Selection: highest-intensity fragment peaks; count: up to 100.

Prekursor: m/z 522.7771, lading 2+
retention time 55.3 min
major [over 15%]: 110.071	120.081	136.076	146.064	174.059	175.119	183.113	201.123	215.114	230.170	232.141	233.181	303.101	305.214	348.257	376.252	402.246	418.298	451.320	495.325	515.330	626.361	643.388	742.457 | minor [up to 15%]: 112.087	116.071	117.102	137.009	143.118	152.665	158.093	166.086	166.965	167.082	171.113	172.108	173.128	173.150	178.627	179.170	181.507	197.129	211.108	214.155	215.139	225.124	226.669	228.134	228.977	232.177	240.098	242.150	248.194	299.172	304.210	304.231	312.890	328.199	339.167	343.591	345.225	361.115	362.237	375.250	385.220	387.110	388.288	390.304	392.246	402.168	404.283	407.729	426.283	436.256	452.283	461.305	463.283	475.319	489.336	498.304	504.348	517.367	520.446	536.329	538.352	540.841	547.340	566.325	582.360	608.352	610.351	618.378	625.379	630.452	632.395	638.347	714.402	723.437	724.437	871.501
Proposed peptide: [+42.0106]-MEVQLGLGR, probability 0.99
Mods: acetylation on the N-terminus
Elemental formula: C44H77N13O14S
Calculated mass: 1043.5434 Da
Intensity explained: 33%
Bonds covered: 8 of 8
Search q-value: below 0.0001
Protein match: Androgen receptor (AR, P10275)
Position in protein: 1-9
Precursor neutral mass: 1043.540 Da
Annotation: 112.09 (immonium R-NH3) | 146.06 (a1) | 158.09 (y1-NH3) | 174.06 (b1) | 175.12 (y1) | 215.11 (y2-NH3) | 228.13 (GLG internal) | 232.14 (y2) | 299.17 (QLG internal) | 303.10 (b2) | 328.20 (y3-NH3) | 345.23 (y3) | 385.22 (y4-NH3) | 402.17 (b3) | 402.25 (y4) | 436.26 (y8^2) | 498.30 (y5-NH3) | 515.33 (y5) | 626.36 (y6-NH3) | 643.39 (y6) | 742.46 (y7) | 871.50 (y8)

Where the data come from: This one is from Homo sapiens. Sample conditions: strain: LNCaP; material: nuclear lysate. Enzyme used for proteolysis: trypsin. Acquisition: HCD on Orbitrap Exploris 480.